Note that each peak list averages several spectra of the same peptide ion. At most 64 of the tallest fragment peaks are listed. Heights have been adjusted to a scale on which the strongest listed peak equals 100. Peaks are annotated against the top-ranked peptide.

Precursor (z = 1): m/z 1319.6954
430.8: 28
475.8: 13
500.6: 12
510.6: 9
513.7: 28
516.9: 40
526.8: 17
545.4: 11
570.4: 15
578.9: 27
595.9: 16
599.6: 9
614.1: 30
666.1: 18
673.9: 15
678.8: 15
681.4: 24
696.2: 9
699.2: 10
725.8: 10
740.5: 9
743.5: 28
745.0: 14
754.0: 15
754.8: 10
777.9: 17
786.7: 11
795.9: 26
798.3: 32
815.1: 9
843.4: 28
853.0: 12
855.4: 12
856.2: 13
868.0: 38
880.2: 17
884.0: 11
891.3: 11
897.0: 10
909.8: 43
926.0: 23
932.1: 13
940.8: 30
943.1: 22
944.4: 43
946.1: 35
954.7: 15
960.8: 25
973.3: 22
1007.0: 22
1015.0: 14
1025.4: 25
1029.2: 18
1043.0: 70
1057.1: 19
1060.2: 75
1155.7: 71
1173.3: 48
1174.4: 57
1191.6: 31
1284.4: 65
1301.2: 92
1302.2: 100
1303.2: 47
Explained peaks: 1060.2 = b11 | 1174.4 = y11-17 | 1173.3 = b12 | 1191.6 = y11
Top candidate: AGALNSNDAFVLK
Certainty: fairly confident
Not ruled out: nothing close
Molecular formula: C58H94N16O19; Intensity explained: 12%; Organism: Homo sapiens; Order taken from the database: A1-G2, A3-V11

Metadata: This sample is of Homo sapiens origin. The peptide ions were fragmented by CID. Low-resolution MS/MS; allow 0.5 m/z on fragment masses.